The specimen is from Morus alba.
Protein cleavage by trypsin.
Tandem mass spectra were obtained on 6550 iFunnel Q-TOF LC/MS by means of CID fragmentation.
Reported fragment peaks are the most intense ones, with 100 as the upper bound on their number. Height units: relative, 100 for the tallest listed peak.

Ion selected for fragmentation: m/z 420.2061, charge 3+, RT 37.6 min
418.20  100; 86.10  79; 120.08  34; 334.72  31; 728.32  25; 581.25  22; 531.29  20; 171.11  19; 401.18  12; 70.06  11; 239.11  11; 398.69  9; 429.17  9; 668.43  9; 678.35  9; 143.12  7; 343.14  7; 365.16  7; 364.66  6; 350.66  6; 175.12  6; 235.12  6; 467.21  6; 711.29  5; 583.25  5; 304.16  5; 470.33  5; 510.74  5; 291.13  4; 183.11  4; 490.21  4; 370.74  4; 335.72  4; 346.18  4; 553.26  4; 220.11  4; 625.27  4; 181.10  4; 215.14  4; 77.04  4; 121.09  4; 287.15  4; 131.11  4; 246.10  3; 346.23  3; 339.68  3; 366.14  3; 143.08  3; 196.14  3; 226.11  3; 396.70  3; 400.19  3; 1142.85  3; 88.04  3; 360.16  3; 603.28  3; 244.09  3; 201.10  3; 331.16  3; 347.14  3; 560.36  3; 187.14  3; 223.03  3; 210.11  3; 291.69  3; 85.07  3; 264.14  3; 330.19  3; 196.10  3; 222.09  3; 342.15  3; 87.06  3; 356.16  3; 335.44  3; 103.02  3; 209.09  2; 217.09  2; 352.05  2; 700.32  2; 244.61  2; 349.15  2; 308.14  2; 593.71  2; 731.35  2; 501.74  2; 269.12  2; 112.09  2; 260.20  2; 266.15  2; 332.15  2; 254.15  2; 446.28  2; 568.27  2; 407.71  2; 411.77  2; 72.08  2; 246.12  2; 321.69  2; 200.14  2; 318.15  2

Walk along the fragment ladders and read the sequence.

The uncharged mass of the precursor at m/z 420.2061 (3+) is 1257.596 Da.

y series, C-terminal residue first, counted from water plus a proton (19.018):
y1 175.12: +156.10 = R
y2 304.16: +129.04 = E
y3 418.20: +114.04 = N
y4 531.29: +113.09 = L/I
y5 678.35: +147.06 = F
Between the last y ion and the whole peptide (MH+): 580.25 = an open gap

With a proton (1.007) as the starting point, the b ladder from the N-terminus reads:
b2 239.11: +238.10 = a gap that may be H + T (this step gives no order)
b4 467.21: +228.10 = a gap that may be D + L/I, or E + V, or M + P, or N + N (this step gives no order)
b5 581.25: +114.04 = N
b6 728.32: +147.07 = F

Putting the steps together: {238.10}{228.10}NFLNER. This is not a full sequence. L = Leu or Ile.

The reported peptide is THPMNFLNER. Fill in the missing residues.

Gap 238.10 -> TH (238.107)
Gap 228.10 -> PM (228.093)
Its calculated mass is 1257.592 Da, and the precursor gives 1257.596.

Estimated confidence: very strong
Peak labels:
418.20	y3
86.10	imm L/I
120.08	imm F
728.32	b6
581.25	b5
531.29	y4
401.18	y3-NH3
70.06	imm P
239.11	b2
678.35	y5
343.14	int PMN
364.66	b6 2+
175.12	y1
235.12	int HP
467.21	b4
711.29	b6-NH3
304.16	y2
510.74	y8 2+
291.13	b5 2+
339.68	y5 2+
396.70	y6 2+
400.19	y3-H2O
700.32	a6
501.74	y8-H2O 2+
112.09	imm R-NH3
266.15	y4 2+
318.15	b3-H2O